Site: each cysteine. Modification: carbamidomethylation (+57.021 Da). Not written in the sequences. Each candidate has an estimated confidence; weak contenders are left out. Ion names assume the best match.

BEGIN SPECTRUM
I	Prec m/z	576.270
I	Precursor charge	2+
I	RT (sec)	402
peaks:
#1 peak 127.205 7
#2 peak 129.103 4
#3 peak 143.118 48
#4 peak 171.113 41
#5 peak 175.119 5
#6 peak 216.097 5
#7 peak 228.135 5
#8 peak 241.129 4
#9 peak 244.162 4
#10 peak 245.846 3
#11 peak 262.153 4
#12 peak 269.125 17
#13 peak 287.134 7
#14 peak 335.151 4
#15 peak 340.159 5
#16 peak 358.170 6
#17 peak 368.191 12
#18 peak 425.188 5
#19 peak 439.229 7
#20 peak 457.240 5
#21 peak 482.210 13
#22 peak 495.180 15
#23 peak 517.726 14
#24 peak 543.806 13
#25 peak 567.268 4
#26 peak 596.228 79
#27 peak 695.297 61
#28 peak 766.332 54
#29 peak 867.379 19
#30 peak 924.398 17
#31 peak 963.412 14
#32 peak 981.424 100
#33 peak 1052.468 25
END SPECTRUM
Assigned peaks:
  175.119 y1
  335.151 y2
  495.180 y3
  596.228 y4
  695.297 y5
  766.332 y6
  867.379 y7
  924.398 y8
  981.424 y9
  1052.468 y10
  171.113 b2
  228.135 b3
  457.240 b6
  425.188 y7-18(2+)
  963.412 y9-18
  482.210 y9-18(2+)
  517.726 y10-18(2+)
  368.191 b5-18
  439.229 b6-18
  143.118 a2
  567.268 precursor-18(2+)
  216.097 GGT internal
  287.134 AGGT internal
Candidate: VAGGTAVTCCR, probability 99%
Formula: C44H78N16O16S2
Matched intensity: 89%
Cleavages seen: 10 of 10
Observed mass: 1150.525 Da
Residues the ladder does not order: none

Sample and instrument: Proteolysis: trypsin. Peptides were fragmented with HCD.